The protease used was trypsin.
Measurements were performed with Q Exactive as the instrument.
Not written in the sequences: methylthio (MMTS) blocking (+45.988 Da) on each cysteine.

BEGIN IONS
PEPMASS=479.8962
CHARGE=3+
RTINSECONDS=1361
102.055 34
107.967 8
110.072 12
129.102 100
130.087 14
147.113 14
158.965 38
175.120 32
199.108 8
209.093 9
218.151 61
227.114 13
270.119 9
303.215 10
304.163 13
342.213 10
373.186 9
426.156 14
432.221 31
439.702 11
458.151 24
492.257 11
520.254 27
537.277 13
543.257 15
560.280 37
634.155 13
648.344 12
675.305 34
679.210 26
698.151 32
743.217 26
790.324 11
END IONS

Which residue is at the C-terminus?
R = arginine.

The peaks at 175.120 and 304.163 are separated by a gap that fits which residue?
The distance between the peaks is 129.043, which fits the residue mass of glutamate (E), 129.043.

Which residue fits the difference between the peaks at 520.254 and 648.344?
The gap comes to 128.090. The residue that fits is lysine (K), residue mass 128.095.

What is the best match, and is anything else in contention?
SRFEKDDQQER (near certain)

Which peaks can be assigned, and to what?
* 175.12 = y1
* 304.16 = y2
* 432.22 = y3
* 560.28 = y4
* 675.31 = y5
* 790.32 = y6
* 520.25 = b4
* 648.34 = b5
* 439.70 = b7²⁺
* 543.26 = y4-NH3
* 227.11 = b2-NH3
* 373.19 = b6-H2O²⁺
* 492.26 = a4
* 102.06 = imm(E)